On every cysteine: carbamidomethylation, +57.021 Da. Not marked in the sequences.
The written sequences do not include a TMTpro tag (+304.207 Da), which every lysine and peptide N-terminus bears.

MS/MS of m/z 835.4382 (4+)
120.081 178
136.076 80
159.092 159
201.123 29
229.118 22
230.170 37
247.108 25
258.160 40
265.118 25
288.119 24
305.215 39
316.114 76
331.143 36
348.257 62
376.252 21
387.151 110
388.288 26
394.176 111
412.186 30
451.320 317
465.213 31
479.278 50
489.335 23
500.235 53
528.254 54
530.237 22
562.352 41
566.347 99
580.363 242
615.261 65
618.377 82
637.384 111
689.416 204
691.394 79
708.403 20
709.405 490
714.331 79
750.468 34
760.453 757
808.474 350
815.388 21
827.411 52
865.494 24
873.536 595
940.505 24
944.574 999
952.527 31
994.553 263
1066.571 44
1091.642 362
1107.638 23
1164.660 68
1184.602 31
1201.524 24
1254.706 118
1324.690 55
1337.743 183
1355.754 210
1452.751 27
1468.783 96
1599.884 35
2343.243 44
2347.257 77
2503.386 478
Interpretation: ALEAALAFYTMLSEAGACGLWVEEK
Probability: 0.99
Next best: none
Modifications: only the fixed ones; Calculated mass: 3337.7224 Da; Precursor error: +0.4 ppm; Share of listed intensity explained: 79%; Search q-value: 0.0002; Organism: Rattus norvegicus; Order not shown by the fragments: M11-L12, S13-A15, G16-A17
Explained peaks:
451.320  y1
580.363  y2
709.405  y3
808.474  y4
994.553  y5
1107.638  y6
1164.660  y7
1324.690  y8
1452.751  y10
376.252  b1
489.335  b2
618.377  b3
689.416  b4
760.453  b5
873.536  b6
944.574  b7
1091.642  b8
1254.706  b9
1355.754  b10
1599.884  b12
562.352  y2-H2O
691.394  y3-H2O
1337.743  b10-H2O
1468.783  b11-H2O
348.257  a1
201.123  int LS
229.118  int VE
247.108  int YT-H2O
265.118  int YT
288.119  int SEA
331.143  int CGL
394.176  int FYT-H2O
412.186  int FYT
120.081  imm(F)
136.076  imm(Y)
159.092  imm(W)
305.215  cleaved tag

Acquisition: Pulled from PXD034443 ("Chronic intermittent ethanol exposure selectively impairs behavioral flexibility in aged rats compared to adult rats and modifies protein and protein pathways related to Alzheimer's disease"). The specimen is from Rattus norvegicus. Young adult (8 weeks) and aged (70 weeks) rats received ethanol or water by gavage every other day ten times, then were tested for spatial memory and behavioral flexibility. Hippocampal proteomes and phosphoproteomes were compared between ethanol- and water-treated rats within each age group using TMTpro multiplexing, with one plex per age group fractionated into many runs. Sample details: material: hippocampus; time: young adult (8 weeks old at start); tmt mix: ethanol gavage and water gavage rats; fraction: 21. Cleaved with trypsin. Acquisition was done on Q Exactive HF.